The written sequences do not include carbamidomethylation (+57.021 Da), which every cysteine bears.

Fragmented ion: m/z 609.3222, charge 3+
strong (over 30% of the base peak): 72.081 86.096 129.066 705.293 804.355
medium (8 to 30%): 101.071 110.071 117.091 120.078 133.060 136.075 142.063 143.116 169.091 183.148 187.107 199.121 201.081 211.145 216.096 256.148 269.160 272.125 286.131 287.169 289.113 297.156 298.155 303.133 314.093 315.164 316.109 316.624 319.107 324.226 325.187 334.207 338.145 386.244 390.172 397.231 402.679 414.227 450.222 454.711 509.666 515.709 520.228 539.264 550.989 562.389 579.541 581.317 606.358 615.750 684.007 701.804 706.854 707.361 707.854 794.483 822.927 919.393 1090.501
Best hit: GASVVPLLGIDVWEHAY, confident, 99%
Theoretical neutral mass: 1824.9410 Da | Cleavages seen: 10 of 16 | Protein: Superoxide dismutase (L484_011225, W9RUJ9) | Protein positions: 181-197 | Observed mass: 1824.945 Da | Peptide ends: one end was not made by the enzyme | Order not fixed by the main ion series: G1-A2, P6-G9, W13-E14, H15-A16
Assignments: 390.172 = y3, 705.293 = y5, 804.355 = y6, 402.679 = y6^2, 919.393 = y7, 706.854 = y12^2, 129.066 = b2, 216.096 = b3, 315.164 = b4, 414.227 = b5, 794.483 = b9, 822.927 = b16^2, 297.156 = b4-H2O, 606.358 = b7-H2O, 101.071 = a2, 287.169 = a4, 187.107 = internal SV, 324.226 = internal PLL, 338.145 = internal EHA, 72.081 = V immonium, 86.096 = L/I immonium, 110.071 = H immonium, 136.075 = Y immonium, 707.361 = y12^2 iso1

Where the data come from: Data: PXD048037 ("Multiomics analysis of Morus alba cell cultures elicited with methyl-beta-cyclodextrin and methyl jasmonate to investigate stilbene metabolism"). Organism(s): Morus alba. Sample conditions: material: suspension culture cells; extract: total protein, phenol extraction, tryptic digest. Digestion: trypsin. The instrument in this experiment was 6550 iFunnel Q-TOF LC/MS; ions were fragmented by CID.